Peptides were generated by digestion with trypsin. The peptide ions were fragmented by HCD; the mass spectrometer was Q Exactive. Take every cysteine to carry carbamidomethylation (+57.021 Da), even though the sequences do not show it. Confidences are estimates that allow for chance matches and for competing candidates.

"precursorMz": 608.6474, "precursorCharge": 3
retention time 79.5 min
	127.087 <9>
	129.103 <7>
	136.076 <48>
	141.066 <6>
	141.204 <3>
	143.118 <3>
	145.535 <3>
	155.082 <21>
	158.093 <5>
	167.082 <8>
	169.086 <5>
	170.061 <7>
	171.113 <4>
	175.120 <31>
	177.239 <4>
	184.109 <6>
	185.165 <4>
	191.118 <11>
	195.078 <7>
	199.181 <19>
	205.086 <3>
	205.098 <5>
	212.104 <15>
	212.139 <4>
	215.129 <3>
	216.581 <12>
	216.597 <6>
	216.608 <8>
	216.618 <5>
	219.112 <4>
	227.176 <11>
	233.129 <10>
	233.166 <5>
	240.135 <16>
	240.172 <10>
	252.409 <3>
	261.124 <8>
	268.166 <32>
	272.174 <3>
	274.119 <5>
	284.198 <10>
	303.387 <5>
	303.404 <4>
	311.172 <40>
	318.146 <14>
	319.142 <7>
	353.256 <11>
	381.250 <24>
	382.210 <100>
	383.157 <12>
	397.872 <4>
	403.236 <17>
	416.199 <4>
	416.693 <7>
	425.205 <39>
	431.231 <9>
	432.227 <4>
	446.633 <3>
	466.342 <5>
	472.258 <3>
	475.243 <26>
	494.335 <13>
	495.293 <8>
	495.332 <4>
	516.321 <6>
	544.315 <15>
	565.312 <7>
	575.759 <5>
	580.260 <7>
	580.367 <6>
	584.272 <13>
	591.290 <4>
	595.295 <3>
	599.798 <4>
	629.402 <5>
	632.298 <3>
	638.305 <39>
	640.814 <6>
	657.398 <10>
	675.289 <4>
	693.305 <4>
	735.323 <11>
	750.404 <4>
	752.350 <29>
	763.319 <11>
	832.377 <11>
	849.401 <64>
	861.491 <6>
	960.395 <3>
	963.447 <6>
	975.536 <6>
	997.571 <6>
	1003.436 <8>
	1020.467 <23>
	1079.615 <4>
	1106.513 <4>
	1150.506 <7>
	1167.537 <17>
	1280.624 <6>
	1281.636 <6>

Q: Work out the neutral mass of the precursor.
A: From (m/z − 1.00728) × 3 we get 1822.920 Da.

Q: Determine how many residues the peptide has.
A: Its length is 15 residues.

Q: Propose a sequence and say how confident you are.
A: YPGIIIFGNPNYYHR
Match confidence: 0.99

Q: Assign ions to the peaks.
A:
- PG-CO internal, 127.087
- imm(Y), 136.076
- GI-CO internal, 143.118
- PG internal, 155.082
- y1-NH3, 158.093
- GI internal, 171.113
- y1, 175.120
- NP-CO internal, 184.109
- II-CO internal, 199.181
- FG internal, 205.098
- NP internal, 212.104
- II internal, 227.176
- a2, 233.129
- b2, 261.124
- PGI internal, 268.166
- GII internal, 284.198
- b3, 318.146
- FGN internal, 319.142
- PGII internal, 381.250
- a4, 403.236
- y6-NH3++, 416.693
- y6++, 425.205
- b4, 431.231
- IFGN internal, 432.227
- y3, 475.243
- PGIII internal, 494.335
- a5, 516.321
- b5, 544.315
- y9-NH3++, 575.759
- y9++, 584.272
- a6, 629.402
- y10-NH3++, 632.298
- y4, 638.305
- y10++, 640.814
- b6, 657.398
- PNYYH internal, 675.289
- y5-NH3, 735.323
- y5, 752.350
- y6-NH3, 832.377
- y6, 849.401
- b8, 861.491
- y7, 963.447
- b9, 975.536
- y8-NH3, 1003.436
- y8, 1020.467
- y9-NH3, 1150.506
- y9, 1167.537
- y10, 1280.624
- y10 13C, 1281.636

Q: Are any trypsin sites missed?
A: There are none.

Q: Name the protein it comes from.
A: Acetyltransferase (GNAT) family protein (HNP94_001186, A0A2L1C991), residues 116 to 130.

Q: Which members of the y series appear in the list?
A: y1, y3, y4, y5, y6, y7, y8, y9 and y10.